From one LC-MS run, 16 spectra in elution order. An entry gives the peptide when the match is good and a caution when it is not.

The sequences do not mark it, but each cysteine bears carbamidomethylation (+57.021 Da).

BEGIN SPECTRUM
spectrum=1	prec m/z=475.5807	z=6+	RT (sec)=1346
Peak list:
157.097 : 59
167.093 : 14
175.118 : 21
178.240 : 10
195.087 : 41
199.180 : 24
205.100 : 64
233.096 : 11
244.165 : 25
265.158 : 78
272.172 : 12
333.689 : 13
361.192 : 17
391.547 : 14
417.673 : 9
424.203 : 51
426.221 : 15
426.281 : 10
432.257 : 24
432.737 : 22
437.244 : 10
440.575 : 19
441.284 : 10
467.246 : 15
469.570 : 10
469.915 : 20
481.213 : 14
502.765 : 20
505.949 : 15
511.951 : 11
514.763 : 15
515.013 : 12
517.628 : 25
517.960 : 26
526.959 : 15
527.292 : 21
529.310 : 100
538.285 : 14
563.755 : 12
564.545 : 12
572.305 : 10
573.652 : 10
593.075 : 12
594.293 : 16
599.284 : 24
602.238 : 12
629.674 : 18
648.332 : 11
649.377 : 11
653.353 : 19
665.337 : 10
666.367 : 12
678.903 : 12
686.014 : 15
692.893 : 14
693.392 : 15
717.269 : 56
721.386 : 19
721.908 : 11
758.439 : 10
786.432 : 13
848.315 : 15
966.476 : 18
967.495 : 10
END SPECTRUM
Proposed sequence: GHSAQIAKPIRPGQHPAAS(ph)PTHPGTVR
Confidence in the match: 98%
Mods: phosphorylation on S19
Mass error: -0.0 ppm
Fragment matches: a2 = 167.093, y1 = 175.118, b2 = 195.087, y5 2+ = 265.158, y6 2+ = 333.689, y12 3+ = 424.203, y4 = 432.257, y8 2+ = 432.737, internal QIAK = 441.284, y9-H3PO4 2+ = 467.246, b5 = 481.213, y10-H3PO4 2+ = 502.765, b15 3+ = 526.959, b15 3+ 13C = 527.292, y5 = 529.310, y11-H3PO4 2+ = 538.285, b6 = 594.293, internal PIRPGQ = 649.377, b7 = 665.337, y6 = 666.367, y19 3+ = 686.014

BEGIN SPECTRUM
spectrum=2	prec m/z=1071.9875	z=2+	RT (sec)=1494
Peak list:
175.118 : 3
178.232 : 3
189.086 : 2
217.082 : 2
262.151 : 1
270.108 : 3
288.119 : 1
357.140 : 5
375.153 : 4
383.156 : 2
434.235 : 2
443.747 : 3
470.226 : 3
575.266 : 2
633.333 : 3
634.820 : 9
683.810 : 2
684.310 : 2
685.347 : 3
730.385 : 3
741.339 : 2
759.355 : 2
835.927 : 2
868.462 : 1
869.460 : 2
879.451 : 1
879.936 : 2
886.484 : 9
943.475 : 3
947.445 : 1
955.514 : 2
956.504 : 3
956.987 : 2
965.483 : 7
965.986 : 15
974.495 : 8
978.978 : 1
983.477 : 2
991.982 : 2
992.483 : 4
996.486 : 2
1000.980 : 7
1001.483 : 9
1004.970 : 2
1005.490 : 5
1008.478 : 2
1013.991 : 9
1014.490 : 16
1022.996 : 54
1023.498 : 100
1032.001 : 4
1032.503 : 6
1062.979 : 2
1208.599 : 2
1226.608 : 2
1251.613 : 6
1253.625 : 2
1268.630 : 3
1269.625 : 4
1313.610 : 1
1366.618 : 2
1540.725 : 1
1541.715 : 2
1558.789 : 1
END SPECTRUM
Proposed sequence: DTASLSTTPSES(ph)PRAQATSR
Confidence in the match: 80%
Could also be: DTASLSTTPS(ph)ESPRAQATSR [20%]
Fragment matches under the best match: y1 = 175.118, a2 = 189.086, b2 = 217.082, y2 = 262.151, b3-H2O = 270.108, b3 = 288.119, b4-H2O = 357.140, b4 = 375.153, y4 = 434.235, b5-H2O = 470.226, b6 = 575.266, y6 = 633.333, y12-H3PO4 2+ = 634.820, y12 2+ = 683.810, y12 2+ 13C = 684.310, y13-H3PO4 2+ = 685.347, b8-H2O = 759.355, y16-H3PO4 2+ = 835.927, y8-NH3 = 869.460, y17-H3PO4 2+ = 879.451, y8 = 886.484, y9-H3PO4 = 955.514, y19-H3PO4 2+ = 965.483, y19-H3PO4 2+ 13C = 965.986, parent-H3PO4 2+ = 1022.996, parent-H3PO4 2+ 13C = 1023.498, parent-H2O 2+ = 1062.979, y12-H3PO4 = 1268.630, y12-H3PO4 13C = 1269.625, y12 = 1366.618

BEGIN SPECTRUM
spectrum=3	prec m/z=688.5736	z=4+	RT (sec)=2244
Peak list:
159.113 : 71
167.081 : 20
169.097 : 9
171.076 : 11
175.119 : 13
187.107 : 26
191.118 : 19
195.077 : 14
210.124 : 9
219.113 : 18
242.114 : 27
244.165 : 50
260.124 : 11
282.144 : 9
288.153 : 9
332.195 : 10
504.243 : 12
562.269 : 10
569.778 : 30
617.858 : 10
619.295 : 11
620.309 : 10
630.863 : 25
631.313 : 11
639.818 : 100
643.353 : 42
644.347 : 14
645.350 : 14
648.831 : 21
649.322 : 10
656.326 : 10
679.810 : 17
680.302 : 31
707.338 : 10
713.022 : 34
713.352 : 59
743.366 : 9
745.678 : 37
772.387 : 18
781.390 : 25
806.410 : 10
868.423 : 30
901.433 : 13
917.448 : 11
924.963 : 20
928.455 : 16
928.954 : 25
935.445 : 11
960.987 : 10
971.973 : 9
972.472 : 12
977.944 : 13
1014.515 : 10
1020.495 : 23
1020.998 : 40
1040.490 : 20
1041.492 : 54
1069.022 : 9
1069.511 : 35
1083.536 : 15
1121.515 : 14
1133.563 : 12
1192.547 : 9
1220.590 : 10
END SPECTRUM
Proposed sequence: SVTSAAPPSPATTHQHS(ph)LEEPSNGIR
Confidence in the match: 95%
Mods: phosphorylation on S17
Mass error: -0.3 ppm
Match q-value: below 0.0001
Fragment matches: a2 = 159.113, b2-H2O = 169.097, y1 = 175.119, b2 = 187.107, internal TSA-H2O = 242.114, internal TSA = 260.124, internal PPS = 282.144, b3 = 288.153, y6 = 643.353, y13-H3PO4 2+ = 743.366, y20 3+ = 745.678, y7 = 772.387, y8 = 901.433, y17-H3PO4 2+ = 928.455, y17-H3PO4 2+ 13C = 928.954, y18-H3PO4 2+ = 971.973, y18-H3PO4 2+ 13C = 972.472, y9 = 1014.515, y19-H3PO4 2+ = 1020.495, y19-H3PO4 2+ 13C = 1020.998, y20-H3PO4 2+ = 1069.022, y10-H3PO4 = 1083.536, y11-H3PO4 = 1220.590

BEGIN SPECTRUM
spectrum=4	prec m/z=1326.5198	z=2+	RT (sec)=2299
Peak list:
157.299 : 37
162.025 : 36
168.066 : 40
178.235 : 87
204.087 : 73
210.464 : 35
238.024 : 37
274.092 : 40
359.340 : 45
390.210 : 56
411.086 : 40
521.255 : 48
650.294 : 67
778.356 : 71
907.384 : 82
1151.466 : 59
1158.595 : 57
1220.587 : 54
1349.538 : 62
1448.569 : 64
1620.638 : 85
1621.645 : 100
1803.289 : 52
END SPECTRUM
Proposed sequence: LSSNCSGVEGDVT(ph)DEDEGAEMSQR
Confidence in the match: 90%
Mods: phosphorylation on T13
Mass error: +9.4 ppm
Fragment matches: y3 = 390.210, y4 = 521.255, y5 = 650.294, y7 = 778.356, y8 = 907.384, y10 = 1151.466, y12-H3PO4 = 1349.538, y15-H3PO4 = 1620.638, y15-H3PO4 13C = 1621.645

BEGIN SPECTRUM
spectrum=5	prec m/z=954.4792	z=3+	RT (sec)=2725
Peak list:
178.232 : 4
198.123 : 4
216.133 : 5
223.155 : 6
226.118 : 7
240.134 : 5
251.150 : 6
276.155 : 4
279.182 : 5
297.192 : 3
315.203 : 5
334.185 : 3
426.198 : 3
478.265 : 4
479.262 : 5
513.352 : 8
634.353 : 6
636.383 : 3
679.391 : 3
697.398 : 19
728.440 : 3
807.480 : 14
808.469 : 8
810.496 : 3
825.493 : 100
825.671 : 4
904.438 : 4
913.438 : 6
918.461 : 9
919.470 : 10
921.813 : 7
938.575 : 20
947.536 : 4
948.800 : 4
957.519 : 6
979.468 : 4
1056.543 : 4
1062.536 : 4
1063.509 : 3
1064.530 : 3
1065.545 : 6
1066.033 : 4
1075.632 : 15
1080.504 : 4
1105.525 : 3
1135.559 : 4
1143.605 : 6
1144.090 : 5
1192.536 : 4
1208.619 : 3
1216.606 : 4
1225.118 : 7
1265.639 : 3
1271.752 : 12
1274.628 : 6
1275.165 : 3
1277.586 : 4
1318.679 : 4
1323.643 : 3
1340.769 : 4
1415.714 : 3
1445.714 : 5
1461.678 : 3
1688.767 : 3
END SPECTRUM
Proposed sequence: KSVYGVTDETQSQS(ph)PVHIPSQPIRK
Confidence in the match: 90%
Could also be: KSVYGVTDETQS(ph)QSPVHIPSQPIRK [10%]
Mods: phosphorylation on S14
Mass error: +1.3 ppm
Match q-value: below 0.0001
Fragment matches under the best match: b2-H2O = 198.123, b2 = 216.133, internal HI-CO = 223.155, internal QP = 226.118, internal HI = 251.150, b3-H2O = 297.192, b3 = 315.203, internal PVH = 334.185, b4 = 478.265, y4 = 513.352, b6 = 634.353, y11 2+ = 636.383, y6 = 728.440, y7-H2O = 807.480, y7-NH3 = 808.469, y7 = 825.493, b17-H3PO4 2+ = 913.438, parent-H3PO4 3+ = 921.813, y8 = 938.575, parent-NH3 3+ = 948.800, y17-H3PO4 2+ = 957.519, b9 = 979.468, y19-H3PO4 2+ = 1065.545, y9 = 1075.632, y19-H2O 2+ = 1105.525, y22-H3PO4 2+ = 1225.118, y11 = 1271.752, b12-H2O = 1277.586, y23 2+ = 1323.643, y12-H3PO4 = 1340.769

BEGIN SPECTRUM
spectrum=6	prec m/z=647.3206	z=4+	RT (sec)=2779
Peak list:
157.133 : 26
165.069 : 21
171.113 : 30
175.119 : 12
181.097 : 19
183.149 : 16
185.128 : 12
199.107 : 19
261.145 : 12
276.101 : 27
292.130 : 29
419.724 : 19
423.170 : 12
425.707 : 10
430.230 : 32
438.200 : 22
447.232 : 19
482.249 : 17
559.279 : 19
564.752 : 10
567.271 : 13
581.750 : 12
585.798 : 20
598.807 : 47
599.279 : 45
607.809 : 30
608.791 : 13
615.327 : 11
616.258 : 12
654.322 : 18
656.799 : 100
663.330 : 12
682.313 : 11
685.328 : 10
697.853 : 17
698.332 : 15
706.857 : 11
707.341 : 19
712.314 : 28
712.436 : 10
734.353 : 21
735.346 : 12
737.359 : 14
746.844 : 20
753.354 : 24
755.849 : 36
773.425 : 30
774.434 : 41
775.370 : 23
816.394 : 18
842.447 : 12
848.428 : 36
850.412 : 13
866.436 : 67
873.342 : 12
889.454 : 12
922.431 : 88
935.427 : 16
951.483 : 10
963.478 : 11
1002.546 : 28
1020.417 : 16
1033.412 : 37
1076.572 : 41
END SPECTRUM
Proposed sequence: ALEQSHSLPLPTPSSTS(ph)PTKGNTR
Confidence in the match: 85%
Could also be: ALEQSHSLPLPTPSS(ph)TSPTKGNTR [10%]
Mods: phosphorylation on S17
Mass error: +1.8 ppm
Fragment matches under the best match: a2 = 157.133, internal PT-CO = 171.113, y1 = 175.119, internal PT-H2O = 181.097, b2 = 185.128, internal PT = 199.107, y12 3+ = 438.200, y4 = 447.232, b9 2+ = 482.249, y11-H3PO4 2+ = 559.279, y10 2+ = 564.752, y12-H3PO4 2+ = 607.809, y12 2+ = 656.799, y14-H3PO4 2+ = 706.857, b7-H2O = 735.346, y14-H2O 2+ = 746.844, b7 = 753.354, y14 2+ = 755.849, y7 = 773.425, y8-H3PO4 = 842.447, b8-H2O = 848.428, b8 = 866.436, b10 = 1076.572

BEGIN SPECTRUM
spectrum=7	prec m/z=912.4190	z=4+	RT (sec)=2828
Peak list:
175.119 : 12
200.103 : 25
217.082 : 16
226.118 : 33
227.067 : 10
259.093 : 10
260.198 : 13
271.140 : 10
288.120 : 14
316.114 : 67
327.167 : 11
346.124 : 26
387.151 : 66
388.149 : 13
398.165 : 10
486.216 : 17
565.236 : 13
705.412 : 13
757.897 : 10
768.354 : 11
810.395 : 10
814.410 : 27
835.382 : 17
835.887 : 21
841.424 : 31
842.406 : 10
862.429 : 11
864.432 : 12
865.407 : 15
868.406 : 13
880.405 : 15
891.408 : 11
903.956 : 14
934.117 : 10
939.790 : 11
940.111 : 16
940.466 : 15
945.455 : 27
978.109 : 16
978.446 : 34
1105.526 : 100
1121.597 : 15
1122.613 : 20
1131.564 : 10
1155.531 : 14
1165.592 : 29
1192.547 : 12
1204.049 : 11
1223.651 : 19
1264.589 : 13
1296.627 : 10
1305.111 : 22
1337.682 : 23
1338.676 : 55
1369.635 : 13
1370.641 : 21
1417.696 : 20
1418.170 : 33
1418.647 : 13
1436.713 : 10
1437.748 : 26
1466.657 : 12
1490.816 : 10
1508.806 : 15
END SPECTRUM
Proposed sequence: AGAASEEVPQTSLSSARPGT(ph)PSDHQPQEATQFER
Confidence in the match: 20%
Could also be: AGAASEEVPQTS(ph)LSSARPGTPSDHQPQEATQFER [20%]; AGAASEEVPQTSLS(ph)SARPGTPSDHQPQEATQFER [20%]; AGAASEEVPQTSLSS(ph)ARPGTPSDHQPQEATQFER [15%]; other [25%]
Fragment matches under the best match: y1 = 175.119, b3 = 200.103, y3 2+ = 226.118, b4 = 271.140, internal ASE = 288.120, internal PQT = 327.167, internal SEE = 346.124, internal PSDHQ = 565.236, y14 2+ = 835.382, y14 2+ 13C = 835.887, y32 4+ = 880.405, b20-H3PO4 2+ = 940.466, y26 3+ = 978.109, y26 3+ 13C = 978.446, y9 = 1105.526, y33 3+ = 1192.547, y24-H3PO4 2+ = 1305.111, y11 = 1370.641, y26 2+ = 1466.657

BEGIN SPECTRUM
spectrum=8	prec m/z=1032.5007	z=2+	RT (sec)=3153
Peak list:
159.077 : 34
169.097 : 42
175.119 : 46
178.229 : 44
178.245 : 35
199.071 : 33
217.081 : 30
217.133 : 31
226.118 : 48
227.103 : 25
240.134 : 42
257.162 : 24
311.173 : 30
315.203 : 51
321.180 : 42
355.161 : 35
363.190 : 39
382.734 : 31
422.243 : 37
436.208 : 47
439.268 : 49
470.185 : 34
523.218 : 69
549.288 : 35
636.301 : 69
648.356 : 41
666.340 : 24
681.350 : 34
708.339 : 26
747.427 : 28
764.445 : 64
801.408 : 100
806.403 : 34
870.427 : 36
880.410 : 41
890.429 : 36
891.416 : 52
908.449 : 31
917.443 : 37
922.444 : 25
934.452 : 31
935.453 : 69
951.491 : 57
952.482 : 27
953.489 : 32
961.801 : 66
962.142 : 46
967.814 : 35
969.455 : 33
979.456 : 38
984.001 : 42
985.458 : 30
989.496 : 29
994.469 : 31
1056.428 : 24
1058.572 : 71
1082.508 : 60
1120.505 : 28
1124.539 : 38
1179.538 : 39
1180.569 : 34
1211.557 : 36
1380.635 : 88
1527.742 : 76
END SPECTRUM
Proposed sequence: KQS(ph)LPQEDPDVVVIDSSK
Confidence in the match: 90%
Mods: phosphorylation on S3
Mass error: +2.2 ppm
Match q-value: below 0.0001
Fragment matches: b2-NH3 = 240.134, b2 = 257.162, y3 = 321.180, y4 = 436.208, b4-H3PO4 = 439.268, y5 = 549.288, y6 = 648.356, y7 = 747.427, b14-NH3 2+ = 806.403, b8-H3PO4 = 908.449, y10 = 1058.572, y14 = 1527.742

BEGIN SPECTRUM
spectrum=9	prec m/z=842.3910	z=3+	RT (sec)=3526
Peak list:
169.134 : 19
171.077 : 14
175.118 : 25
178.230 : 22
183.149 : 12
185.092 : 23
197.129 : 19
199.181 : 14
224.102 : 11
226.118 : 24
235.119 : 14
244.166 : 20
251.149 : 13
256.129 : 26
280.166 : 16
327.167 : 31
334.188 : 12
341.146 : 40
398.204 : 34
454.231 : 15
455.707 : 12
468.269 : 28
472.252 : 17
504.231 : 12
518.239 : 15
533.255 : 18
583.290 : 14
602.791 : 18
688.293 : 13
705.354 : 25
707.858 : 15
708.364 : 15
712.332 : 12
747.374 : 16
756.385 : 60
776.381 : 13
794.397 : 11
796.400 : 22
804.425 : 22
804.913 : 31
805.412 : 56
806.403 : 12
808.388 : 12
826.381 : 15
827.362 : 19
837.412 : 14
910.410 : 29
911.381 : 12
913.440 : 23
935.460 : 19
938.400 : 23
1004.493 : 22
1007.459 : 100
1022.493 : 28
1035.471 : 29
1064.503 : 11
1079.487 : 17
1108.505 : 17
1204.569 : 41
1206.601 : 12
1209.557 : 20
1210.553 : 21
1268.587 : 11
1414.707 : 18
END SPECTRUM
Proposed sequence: VPHLEEVMSPVTTPT(ph)DEDVGHR
Confidence in the match: 90%
Mods: phosphorylation on T15
Mass error: +8.2 ppm
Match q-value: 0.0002
Fragment matches: a2 = 169.134, y1 = 175.118, b2 = 197.129, b3 = 334.188, y8-H3PO4 2+ = 455.707, y4 = 468.269, y9-H3PO4 2+ = 504.231, y5 = 583.290, b6 = 705.354, y6 = 712.332, b7 = 804.425, y7 = 827.362, y8-H3PO4 = 910.410, b8 = 935.460, b9-H2O = 1004.493, y9-H3PO4 = 1007.459, b9 = 1022.493, y10-H3PO4 = 1108.505, y11-H3PO4 = 1209.557, y11-H3PO4 13C = 1210.553

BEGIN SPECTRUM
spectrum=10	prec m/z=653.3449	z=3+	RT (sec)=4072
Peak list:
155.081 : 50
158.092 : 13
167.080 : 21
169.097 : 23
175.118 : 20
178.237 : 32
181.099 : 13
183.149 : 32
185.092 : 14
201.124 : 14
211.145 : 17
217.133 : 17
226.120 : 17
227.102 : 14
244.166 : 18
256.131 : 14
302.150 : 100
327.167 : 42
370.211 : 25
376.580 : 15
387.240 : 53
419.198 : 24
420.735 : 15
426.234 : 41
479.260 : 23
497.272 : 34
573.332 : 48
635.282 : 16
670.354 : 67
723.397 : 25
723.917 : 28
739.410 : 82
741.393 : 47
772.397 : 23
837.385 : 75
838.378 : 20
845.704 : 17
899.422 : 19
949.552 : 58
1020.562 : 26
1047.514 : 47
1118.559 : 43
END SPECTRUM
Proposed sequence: GPFLPASAVAPIPS(ph)PSNKK
Confidence in the match: 95%
Mods: phosphorylation on S14
Mass error: +2.8 ppm
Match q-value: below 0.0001
Fragment matches: b2 = 155.081, internal PS-H2O = 167.080, internal PA = 169.097, internal LP-CO = 183.149, internal PS = 185.092, internal LP = 211.145, internal PAS = 256.131, b3 = 302.150, internal PASA = 327.167, y7-H3PO4 2+ = 370.211, y7 2+ = 419.198, internal PASAV = 426.234, internal PASAVA = 497.272, y5 = 573.332, b7 = 670.354, y7-H3PO4 = 739.410, b8 = 741.393, y15 2+ = 772.397, y7 = 837.385, y9-H3PO4 = 949.552, y9 = 1047.514, y10 = 1118.559

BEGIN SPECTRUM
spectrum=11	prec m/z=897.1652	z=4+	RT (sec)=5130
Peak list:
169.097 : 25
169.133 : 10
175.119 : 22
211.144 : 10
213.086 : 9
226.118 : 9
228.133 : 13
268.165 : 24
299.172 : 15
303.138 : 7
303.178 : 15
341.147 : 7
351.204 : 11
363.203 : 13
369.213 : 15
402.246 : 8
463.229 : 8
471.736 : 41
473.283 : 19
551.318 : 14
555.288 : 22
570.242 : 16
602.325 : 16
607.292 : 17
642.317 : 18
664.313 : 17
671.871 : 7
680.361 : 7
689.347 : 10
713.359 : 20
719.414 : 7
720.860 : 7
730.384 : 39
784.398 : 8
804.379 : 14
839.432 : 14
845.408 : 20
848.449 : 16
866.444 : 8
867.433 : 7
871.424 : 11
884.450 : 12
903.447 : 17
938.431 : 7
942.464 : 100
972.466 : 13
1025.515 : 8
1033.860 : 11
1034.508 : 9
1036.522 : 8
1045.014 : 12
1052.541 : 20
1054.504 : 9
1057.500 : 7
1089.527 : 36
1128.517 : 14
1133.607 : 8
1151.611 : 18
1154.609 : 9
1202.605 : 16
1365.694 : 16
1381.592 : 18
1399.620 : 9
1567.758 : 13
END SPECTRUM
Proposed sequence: GPSPLVTMTPAVPAVT(ph)PVDEESSDGEPDQEAVQR
Confidence in the match: 45%
Could also be: GPSPLVTMTPAVPAVTPVDEES(ph)SDGEPDQEAVQR [25%]; GPSPLVTMTPAVPAVTPVDEESS(ph)DGEPDQEAVQR [20%]
Fragment matches under the best match: internal PA = 169.097, y1 = 175.119, internal PL = 211.144, internal PD = 213.086, internal VQ = 228.133, internal PAV = 268.165, internal AVQ = 299.172, y2 = 303.178, internal PDQ = 341.147, internal TPAV = 369.213, y3 = 402.246, y8 2+ = 471.736, y4 = 473.283, b6 = 551.318, internal PVDEE = 570.242, y5 = 602.325, y6-NH3 = 713.359, y6 = 730.384, y7 = 845.408, b9-H2O = 866.444, b9 = 884.450, y8 = 942.464, b11 = 1052.541, y10 = 1128.517, b12-H2O = 1133.607, b12 = 1151.611, y13-H2O = 1399.620

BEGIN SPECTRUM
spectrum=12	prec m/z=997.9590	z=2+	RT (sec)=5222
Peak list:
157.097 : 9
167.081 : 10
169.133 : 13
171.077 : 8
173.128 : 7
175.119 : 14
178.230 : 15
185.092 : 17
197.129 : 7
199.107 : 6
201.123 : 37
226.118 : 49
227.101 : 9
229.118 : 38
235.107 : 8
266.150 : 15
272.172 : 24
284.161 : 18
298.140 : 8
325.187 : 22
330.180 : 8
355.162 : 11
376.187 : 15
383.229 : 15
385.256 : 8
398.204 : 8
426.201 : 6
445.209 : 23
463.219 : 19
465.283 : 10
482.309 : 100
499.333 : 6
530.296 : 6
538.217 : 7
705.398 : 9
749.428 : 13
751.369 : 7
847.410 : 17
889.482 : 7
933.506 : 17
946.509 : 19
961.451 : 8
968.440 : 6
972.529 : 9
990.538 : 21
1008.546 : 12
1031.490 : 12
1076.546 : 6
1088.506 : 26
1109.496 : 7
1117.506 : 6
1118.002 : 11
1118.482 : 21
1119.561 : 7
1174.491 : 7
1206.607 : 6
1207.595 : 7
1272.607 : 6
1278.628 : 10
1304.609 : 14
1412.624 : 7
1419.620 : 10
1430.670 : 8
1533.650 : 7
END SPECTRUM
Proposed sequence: DLFSLDSEGPSPTS(ph)PPLR
Confidence in the match: 95%
Mods: phosphorylation on S14
Mass error: +0.0 ppm
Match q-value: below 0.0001
Fragment matches: internal PS-CO = 157.097, internal PS-H2O = 167.081, y1 = 175.119, internal PS = 185.092, internal PT = 199.107, a2 = 201.123, b2 = 229.118, internal FS = 235.107, b3 = 376.187, y3 = 385.256, b4-H2O = 445.209, b4 = 463.219, y4-NH3 = 465.283, y4 = 482.309, y7-H3PO4 = 749.428, y7 = 847.410, y9-H3PO4 = 933.506, y10-H3PO4 = 990.538, y9 = 1031.490, y10 = 1088.506, y12-H3PO4 = 1206.607, y12 = 1304.609, y13 = 1419.620

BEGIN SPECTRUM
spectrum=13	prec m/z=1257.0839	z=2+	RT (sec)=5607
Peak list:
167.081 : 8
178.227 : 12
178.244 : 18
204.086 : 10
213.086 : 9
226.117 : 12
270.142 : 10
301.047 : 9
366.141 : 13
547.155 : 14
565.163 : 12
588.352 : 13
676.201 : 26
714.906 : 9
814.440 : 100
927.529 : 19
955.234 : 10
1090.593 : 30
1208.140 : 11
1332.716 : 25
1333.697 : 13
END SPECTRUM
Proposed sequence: (pyro)-QNS(ph)ATESAESIEIYIPEAQTRL
Confidence in the match: 70%
Could also be: (pyro)-QNSATES(ph)AESIEIYIPEAQTRL [10%]; (pyro)-QNSATESAES(ph)IEIYIPEAQTRL [5%]; (pyro)-QNSAT(ph)ESAESIEIYIPEAQTRL [5%]
Fragment matches under the best match: b4-H3PO4 = 366.141, b5-H2O = 547.155, b5 = 565.163, y5 = 588.352, b6-H2O = 676.201, y7 = 814.440, y8 = 927.529, y9 = 1090.593, y11 = 1332.716

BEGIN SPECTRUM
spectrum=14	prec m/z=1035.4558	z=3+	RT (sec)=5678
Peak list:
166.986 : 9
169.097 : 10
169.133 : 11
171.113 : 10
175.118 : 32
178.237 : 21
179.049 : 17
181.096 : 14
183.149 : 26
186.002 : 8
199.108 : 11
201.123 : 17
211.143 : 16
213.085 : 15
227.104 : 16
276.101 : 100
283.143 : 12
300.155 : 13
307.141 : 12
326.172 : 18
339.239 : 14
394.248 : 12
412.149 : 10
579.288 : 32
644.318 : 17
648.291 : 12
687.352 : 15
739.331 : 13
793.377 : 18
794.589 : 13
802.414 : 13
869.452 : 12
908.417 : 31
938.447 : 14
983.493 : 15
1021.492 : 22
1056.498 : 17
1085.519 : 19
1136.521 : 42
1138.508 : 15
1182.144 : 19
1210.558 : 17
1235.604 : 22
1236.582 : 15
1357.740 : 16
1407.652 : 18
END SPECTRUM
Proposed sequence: KPIT(ph)PDLLMT(ph)PSDQGDVDLDVDFAADR
Confidence in the match: 65%
Could also be: KPIT(ph)PDLLMTPS(ph)DQGDVDLDVDFAADR [15%]; KPITPDLLMT(ph)PS(ph)DQGDVDLDVDFAADR [10%]
Fragment matches under the best match: y1 = 175.118, y3 2+ = 181.096, b5-H2O 2+ = 300.155, internal PDL = 326.172, b3 = 339.239, y5 = 579.288, y7 = 793.377, y8 = 908.417, y9 = 1021.492, y10 = 1136.521, y11 = 1235.604, y13 = 1407.652

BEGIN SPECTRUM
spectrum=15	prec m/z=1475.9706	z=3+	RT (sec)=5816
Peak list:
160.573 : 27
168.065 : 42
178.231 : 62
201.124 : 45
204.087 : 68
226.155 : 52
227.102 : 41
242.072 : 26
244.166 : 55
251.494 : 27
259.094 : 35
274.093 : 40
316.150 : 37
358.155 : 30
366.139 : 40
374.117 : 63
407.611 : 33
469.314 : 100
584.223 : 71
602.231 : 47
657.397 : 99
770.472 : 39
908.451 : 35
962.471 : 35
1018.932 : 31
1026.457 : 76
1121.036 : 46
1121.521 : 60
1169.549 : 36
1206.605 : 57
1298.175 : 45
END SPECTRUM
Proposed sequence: EVEEDLDELYDSLEMYNPS(ph)DSGPEMEETESILSTPKPK
Confidence in the match: 30%
Could also be: EVEEDLDELYDSLEMYNPSDS(ph)GPEMEETESILSTPKPK [20%]; other [50%]
Fragment matches under the best match: a2 = 201.124, y2-H2O = 226.155, y2 = 244.166, internal DSL = 316.150, b3 = 358.155, internal EED = 374.117, y4 = 469.314, b5-H2O = 584.223, b5 = 602.231, y6 = 657.397, y7 = 770.472, y16 2+ = 908.451, y21-H3PO4 2+ = 1121.036

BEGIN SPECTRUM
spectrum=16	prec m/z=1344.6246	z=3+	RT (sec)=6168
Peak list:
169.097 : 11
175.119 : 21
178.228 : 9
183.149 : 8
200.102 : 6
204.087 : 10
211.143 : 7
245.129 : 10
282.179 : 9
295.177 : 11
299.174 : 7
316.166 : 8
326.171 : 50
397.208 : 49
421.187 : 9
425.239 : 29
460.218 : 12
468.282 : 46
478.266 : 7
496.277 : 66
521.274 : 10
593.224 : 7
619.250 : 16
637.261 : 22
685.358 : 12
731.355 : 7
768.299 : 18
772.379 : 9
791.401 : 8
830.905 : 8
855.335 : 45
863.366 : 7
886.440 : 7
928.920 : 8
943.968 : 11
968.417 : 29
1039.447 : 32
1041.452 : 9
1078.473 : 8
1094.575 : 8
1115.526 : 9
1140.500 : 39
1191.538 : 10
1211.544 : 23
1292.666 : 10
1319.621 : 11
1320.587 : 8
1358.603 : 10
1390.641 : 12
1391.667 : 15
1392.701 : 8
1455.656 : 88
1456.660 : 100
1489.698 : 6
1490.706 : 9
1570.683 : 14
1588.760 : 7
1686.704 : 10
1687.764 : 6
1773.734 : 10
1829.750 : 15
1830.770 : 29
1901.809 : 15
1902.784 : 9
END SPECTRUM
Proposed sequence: APLDVPES(ph)PKPFSQIQAVFAGSDDPFATALSMSEMDR
Confidence in the match: 80%
Could also be: APLDVPESPKPFS(ph)QIQAVFAGSDDPFATALSMSEMDR [15%]
Fragment matches under the best match: b2 = 169.097, y1 = 175.119, internal PL-CO = 183.149, internal QA = 200.102, internal PL = 211.143, internal PF = 245.129, b3 = 282.179, internal PFA = 316.166, internal PLD = 326.171, b4 = 397.208, y3 = 421.187, internal PLDV = 425.239, internal PFSQ = 460.218, a5 = 468.282, b5-H2O = 478.266, b5 = 496.277, y5-H2O = 619.250, y5 = 637.261, y6 = 768.299, b8-H3PO4 = 791.401, y7 = 855.335, y8 = 968.417, y9 = 1039.447, y10 = 1140.500, y11 = 1211.544, y12 = 1358.603, y13 = 1455.656, y13 13C = 1456.660, y14 = 1570.683, y17 = 1829.750

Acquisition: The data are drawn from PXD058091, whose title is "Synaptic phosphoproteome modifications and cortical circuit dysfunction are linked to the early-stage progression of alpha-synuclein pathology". Organism: Mus musculus. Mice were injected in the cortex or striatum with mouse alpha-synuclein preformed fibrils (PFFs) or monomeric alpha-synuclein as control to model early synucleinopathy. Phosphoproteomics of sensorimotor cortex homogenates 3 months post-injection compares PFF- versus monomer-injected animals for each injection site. The proteins underwent trypsin digestion. MS/MS on Orbitrap Fusion Lumos, fragmentation by HCD.